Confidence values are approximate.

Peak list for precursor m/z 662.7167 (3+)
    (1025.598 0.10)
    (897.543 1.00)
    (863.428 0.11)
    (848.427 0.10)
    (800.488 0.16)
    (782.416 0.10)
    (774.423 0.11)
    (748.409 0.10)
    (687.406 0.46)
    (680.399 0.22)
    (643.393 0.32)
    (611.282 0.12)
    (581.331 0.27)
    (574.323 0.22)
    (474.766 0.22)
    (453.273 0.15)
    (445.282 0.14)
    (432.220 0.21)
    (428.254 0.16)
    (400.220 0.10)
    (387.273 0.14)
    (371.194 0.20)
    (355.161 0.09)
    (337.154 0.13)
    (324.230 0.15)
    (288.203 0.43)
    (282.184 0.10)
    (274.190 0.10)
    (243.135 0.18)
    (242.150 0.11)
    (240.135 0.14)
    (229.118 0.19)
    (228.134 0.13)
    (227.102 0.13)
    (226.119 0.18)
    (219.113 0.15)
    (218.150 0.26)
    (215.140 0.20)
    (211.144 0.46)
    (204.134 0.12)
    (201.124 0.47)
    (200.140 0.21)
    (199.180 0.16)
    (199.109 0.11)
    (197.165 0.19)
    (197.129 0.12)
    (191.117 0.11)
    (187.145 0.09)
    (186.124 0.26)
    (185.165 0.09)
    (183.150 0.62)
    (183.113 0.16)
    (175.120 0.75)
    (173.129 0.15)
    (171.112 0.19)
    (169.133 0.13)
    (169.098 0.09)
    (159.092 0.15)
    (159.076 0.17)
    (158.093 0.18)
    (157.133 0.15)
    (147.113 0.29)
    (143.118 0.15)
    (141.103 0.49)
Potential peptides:
  (+57.02)-KISSM(+15.99)KDLLPILEQVAK, probability 70%
  K(+57.02)ISSM(+15.99)KDLLPILEQVAK, probability 20%
Protein match: Chaperonin GroEL (groEL, A0A0K2G9S5)
Position in protein: 225-241
Species: Nitrospira moscoviensis
Labelled peaks for the leading candidate: y8 = 897.543; b2-H2O^2+ = 141.103; y2-NH3 = 201.124; y6 = 687.406; y1 = 147.113; internal PILEQ = 581.331; y2 = 218.150; b1 = 186.124; y5 = 574.323; internal PILEQV = 680.399; b7^2+ = 432.220; y2-H2O = 200.140; internal LEQ = 371.194; y7 = 800.488; y4-NH3 = 428.254; internal PILE = 453.273; internal LLP = 324.230; y4 = 445.282; b4-H2O^2+ = 228.134; b7 = 863.428; b9-CH4SO = 1025.598; b6 = 748.409; b2-NH3 = 282.184

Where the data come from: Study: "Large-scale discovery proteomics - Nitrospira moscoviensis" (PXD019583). The sample analysed here came from Nitrospira moscoviensis. Recorded for this sample: strain: M-1; genome: NZ_CP011801.1; material: cells; medium: NOB mineral salts medium with nitrite; setting: membrane bioreactor, steady state; extract: membrane protein fraction (DDM solubilised). For digestion, trypsin was used. Instrument | Q Exactive.